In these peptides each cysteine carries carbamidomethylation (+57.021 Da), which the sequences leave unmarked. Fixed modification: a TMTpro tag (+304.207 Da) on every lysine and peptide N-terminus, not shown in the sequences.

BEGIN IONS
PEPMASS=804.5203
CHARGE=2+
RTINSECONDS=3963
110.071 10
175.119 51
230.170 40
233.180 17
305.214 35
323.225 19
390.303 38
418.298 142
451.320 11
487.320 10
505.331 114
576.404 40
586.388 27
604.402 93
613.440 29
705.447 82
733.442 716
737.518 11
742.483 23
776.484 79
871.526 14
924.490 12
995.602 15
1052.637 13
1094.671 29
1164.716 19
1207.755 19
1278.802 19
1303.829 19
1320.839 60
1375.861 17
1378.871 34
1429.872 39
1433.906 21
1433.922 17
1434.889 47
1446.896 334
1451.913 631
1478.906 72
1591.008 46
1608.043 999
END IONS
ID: KEEVLILR
ID confidence: 0.90
Molecular formula: C61[13C]14H132N14[15N]4O19
Calculated mass: 1607.0267 Da
Matched intensity: 32%
Bond coverage: 7 of 7
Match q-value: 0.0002
Precursor neutral mass: 1607.026 Da
Order not fixed by the main ion series: none
Peaks accounted for: y1 175.119; cleaved tag 305.214; y5 613.440; b1 737.518; y6 742.483; y7 871.526; b3 995.602; b4 1094.671; b5 1207.755; b6 1320.839; b7 1433.922; precursor 1608.043

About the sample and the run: Sample: Rattus norvegicus. The sample: material: hippocampus; time: young adult (8 weeks old at start); tmt mix: ethanol gavage and water gavage rats; fraction: 7. Digestion protease: trypsin. Analysis was carried out on Q Exactive HF.